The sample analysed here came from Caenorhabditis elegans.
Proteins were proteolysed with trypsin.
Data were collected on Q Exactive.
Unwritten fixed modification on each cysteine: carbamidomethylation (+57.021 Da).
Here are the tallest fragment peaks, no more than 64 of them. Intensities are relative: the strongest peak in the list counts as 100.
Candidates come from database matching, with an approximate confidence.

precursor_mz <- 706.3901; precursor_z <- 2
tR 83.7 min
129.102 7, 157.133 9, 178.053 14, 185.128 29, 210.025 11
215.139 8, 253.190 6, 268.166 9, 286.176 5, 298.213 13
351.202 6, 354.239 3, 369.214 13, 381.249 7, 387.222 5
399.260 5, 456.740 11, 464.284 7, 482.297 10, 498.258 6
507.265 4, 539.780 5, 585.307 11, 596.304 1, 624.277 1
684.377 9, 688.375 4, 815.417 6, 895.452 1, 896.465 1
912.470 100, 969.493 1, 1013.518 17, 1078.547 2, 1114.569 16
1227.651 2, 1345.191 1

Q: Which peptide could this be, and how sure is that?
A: LALTTPMVAQNPR
How sure: secure

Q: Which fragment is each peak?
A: [(157.133, "a2"), (185.128, "b2"), (215.139, "internal LT"), (268.166, "internal ALT-H2O"), (286.176, "internal ALT"), (298.213, "b3"), (381.249, "b4-H2O"), (387.222, "internal ALTT"), (399.260, "b4"), (456.740, "y8 2+"), (482.297, "b5-H2O"), (498.258, "y9-H2O 2+"), (507.265, "y9 2+"), (585.307, "y5"), (684.377, "y6"), (815.417, "y7"), (895.452, "y8-NH3"), (912.470, "y8"), (1013.518, "y9"), (1114.569, "y10"), (1227.651, "y11")]

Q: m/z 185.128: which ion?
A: Peak m/z 185.128 -> b2: the first 2 residues (LA), charge 1+.

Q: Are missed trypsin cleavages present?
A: Count: 0.

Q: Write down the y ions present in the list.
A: y5, y6, y7, y8, y9, y10 and y11.